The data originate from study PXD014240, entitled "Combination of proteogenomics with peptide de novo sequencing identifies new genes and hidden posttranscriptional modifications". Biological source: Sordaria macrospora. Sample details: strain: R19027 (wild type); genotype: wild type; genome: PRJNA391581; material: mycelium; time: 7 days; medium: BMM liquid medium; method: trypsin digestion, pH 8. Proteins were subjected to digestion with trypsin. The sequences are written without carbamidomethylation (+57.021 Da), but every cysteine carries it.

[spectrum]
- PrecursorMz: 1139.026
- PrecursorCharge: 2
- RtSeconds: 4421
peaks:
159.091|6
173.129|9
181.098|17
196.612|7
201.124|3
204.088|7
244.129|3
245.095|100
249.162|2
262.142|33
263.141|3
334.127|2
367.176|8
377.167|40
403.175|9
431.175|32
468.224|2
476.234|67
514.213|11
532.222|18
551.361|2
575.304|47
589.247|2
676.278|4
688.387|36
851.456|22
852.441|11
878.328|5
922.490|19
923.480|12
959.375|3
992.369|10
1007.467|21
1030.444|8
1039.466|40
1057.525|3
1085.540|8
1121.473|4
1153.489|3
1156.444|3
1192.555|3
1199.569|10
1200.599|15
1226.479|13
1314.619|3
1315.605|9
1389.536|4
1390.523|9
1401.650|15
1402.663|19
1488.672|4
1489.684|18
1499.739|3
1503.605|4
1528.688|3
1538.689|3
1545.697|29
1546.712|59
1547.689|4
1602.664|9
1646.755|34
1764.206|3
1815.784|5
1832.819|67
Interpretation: SIPM(ox)WTGSSDNYAYLVVDDK
Assignment confidence: 0.99
Monoisotopic mass: 2276.0307 Da
Explained intensity: 64%
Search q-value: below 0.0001
Precursor neutral mass: 2276.037 Da
Fragment assignments: imm. W (159.091); a2 (173.129); b2 (201.124); y2-H2O (244.129); internal PM(ox) (245.095); y2 (262.142); y3 (377.167); internal PM(ox)W (431.175); y4 (476.234); internal PM(ox)WT (532.222); y5 (575.304); internal PM(ox)WTG (589.247); internal PM(ox)WTGS (676.278); y6 (688.387); y7 (851.456); y8 (922.490); y18-NH3^2 (1030.444); y9 (1085.540); y11 (1314.619); y12 (1401.650); y12 iso1 (1402.663); y13 (1488.672); y14-NH3 (1528.688); y14 (1545.697); y15 (1646.755); y16-NH3 (1815.784); y16 (1832.819)